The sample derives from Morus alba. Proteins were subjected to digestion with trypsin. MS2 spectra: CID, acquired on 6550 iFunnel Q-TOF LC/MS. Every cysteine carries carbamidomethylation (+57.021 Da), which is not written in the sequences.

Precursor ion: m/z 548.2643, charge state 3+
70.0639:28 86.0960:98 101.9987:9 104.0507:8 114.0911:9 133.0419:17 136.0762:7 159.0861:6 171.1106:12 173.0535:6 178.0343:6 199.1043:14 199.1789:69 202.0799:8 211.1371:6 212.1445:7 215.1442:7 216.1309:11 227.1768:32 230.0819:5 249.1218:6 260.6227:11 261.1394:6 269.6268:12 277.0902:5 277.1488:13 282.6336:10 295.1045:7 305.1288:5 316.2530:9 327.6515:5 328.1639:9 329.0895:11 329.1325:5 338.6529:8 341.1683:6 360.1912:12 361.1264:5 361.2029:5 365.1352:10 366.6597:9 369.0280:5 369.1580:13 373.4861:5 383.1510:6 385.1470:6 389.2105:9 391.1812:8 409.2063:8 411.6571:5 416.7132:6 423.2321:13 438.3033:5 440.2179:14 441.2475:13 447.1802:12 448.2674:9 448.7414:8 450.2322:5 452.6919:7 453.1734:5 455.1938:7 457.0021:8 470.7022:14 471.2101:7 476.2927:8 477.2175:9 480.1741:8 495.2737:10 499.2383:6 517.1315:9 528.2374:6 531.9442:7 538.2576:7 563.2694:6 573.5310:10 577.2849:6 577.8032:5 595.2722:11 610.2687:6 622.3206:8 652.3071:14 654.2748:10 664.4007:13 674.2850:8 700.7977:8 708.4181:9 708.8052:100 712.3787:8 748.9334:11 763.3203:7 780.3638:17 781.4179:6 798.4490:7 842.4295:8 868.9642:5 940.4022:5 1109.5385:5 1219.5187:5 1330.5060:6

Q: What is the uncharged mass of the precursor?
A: 1641.771 Da [(m/z − 1.00728) × 3].

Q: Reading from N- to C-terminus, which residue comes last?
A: R, arginine.

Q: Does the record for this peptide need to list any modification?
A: Modifications to report: none.

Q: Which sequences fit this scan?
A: IIPTFMCQGGDFTR
Chance of being right: 99%

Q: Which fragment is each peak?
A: 423.23: y3; 538.26: y4; 595.27: y5; 652.31: y6; 780.36: y7; 940.40: y8; 470.70: y8++; 708.81: y12++; 227.18: b2; 199.18: a2; 477.22: internal PTFM; 70.06: imm P; 86.10: imm L/I; 104.05: imm M; 133.04: imm C(cam)

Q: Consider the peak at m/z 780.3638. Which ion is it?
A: m/z 780.3638 is y7: the last 7 residues (QGGDFTR), charge 1+.

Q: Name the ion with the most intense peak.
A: The ion at m/z 708.8052 is y12++, corresponding to the last 12 residues (PTFMCQGGDFTR), charge 2+.

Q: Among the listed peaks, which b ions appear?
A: b2.